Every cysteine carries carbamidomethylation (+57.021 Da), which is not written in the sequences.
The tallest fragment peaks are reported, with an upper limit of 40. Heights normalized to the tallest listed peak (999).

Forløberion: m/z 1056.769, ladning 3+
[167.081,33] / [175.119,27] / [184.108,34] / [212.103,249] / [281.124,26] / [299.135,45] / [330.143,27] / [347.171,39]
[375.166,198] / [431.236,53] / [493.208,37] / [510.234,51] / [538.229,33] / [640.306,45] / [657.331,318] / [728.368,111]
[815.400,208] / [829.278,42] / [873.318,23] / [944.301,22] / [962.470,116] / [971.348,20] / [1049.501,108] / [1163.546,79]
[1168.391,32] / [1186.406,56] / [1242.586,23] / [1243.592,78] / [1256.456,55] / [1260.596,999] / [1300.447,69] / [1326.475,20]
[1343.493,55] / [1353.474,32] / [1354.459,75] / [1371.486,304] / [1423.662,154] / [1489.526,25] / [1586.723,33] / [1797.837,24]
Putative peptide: DGPMCMHDNQGGAPNYYPNSFSAPEQQR
Confidence: near certain
PTMs: only the fixed ones
Molecular formula: C132H190N40O46S3
Calculated mass: 3167.2920 Da
Backbone bonds with an ion: 16 of 27
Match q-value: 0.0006
Source protein: Catalase (Cat, G3GYY6)
Protein positions: 417-444
Neutral mass: 3167.285 Da
Peak annotations:
- y1, 175.119
- int. PN-CO, 184.108
- int. PN, 212.103
- int. PNS-H2O, 281.124
- int. PNS, 299.135
- int. PNY, 375.166
- y3, 431.236
- int. PNYY, 538.229
- y5-NH3, 640.306
- y5, 657.331
- y6, 728.368
- y7, 815.400
- b7, 829.278
- b8, 944.301
- y8, 962.470
- y9, 1049.501
- y10, 1163.546
- b10-H2O, 1168.391
- b10, 1186.406
- y11-H2O, 1242.586
- y11, 1260.596
- b12, 1300.447
- a13, 1343.493
- b13-H2O, 1353.474
- b13-NH3, 1354.459
- b13, 1371.486
- y12, 1423.662
- y13, 1586.723

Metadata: Origin (species): Cricetulus griseus. Conditions of this sample: strain: CHO cells; material: cells; extract: membrane fraction. Proteolytic enzyme: trypsin. MS instrument: Q Exactive HF. Fragment m/z values are singly charged equivalents where a charge could be assigned, and as recorded otherwise.